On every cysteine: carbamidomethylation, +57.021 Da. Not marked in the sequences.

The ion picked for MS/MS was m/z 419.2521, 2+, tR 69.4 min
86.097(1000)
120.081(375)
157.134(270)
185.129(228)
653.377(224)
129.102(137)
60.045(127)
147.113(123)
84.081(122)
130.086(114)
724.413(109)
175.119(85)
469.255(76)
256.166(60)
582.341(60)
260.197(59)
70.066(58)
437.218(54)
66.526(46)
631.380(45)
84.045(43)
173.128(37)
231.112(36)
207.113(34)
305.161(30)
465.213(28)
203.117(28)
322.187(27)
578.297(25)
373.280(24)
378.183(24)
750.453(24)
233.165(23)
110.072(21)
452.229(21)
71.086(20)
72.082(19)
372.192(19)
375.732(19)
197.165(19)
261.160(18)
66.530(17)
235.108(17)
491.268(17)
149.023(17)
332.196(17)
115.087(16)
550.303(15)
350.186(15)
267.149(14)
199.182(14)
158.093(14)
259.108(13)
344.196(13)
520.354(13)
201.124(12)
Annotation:
86.097 → L/I immonium
120.081 → F immonium
157.134 → a2
185.129 → b2
653.377 → y5
724.413 → y6
175.119 → y1
469.255 → y3
256.166 → b3
582.341 → y4
305.161 → y2-NH3
322.187 → y2
233.165 → int LF-CO
452.229 → y3-NH3
261.160 → int LF
332.196 → int ALF
158.093 → y1-NH3
Peptide matches:
- LAALFFR: 0.50
- LAAIFFR: 0.50
These differ only by I and L, which have the same mass.

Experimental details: Sample from Myxococcus xanthus DK 1622. Conditions of this sample: strain: DK1622 derivative. Proteins were proteolysed with trypsin. For these measurements the instrument was Q Exactive.